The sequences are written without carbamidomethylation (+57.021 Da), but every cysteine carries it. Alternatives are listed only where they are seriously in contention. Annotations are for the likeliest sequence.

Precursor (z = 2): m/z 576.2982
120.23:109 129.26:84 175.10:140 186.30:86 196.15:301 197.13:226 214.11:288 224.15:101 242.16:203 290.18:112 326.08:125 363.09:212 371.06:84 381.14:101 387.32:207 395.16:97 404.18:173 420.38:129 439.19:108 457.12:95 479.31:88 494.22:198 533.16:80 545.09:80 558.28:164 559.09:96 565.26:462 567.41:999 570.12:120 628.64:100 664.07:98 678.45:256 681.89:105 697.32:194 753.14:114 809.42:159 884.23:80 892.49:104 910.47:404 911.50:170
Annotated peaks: 120.23: immonium F, 175.10: y1, 214.11: a2, 224.15: b2-H2O, 242.16: b2, 290.18: y2, 494.22: y4, 565.26: y5, 567.41: prec-H2O++, 678.45: y6, 697.32: b7-H2O, 809.42: y7, 892.49: y8-H2O, 910.47: y8, 911.50: y8 13C
Rank 1: QLTMIAGFDR [0.99]
PTMs: none
Precursor error: +1.2 ppm
Share of listed intensity explained: 55%
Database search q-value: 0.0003
Protein: Aspartate--tRNA(Asp/Asn) ligase (aspS, B7KN33)
Protein positions: 203-212
Species: Methylorubrum extorquens

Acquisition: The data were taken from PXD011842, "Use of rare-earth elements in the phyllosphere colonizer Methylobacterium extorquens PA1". Taxon: Methylorubrum extorquens PA1. Sample details: strain: PA1; material: bacterial cells; setting: in planta (Arabidopsis thaliana phyllosphere). The protease here was trypsin. Fragmentation was carried out by HCD, with Orbitrap Fusion as the instrument. Fragments were measured at unit resolution, so match them within 0.5 m/z.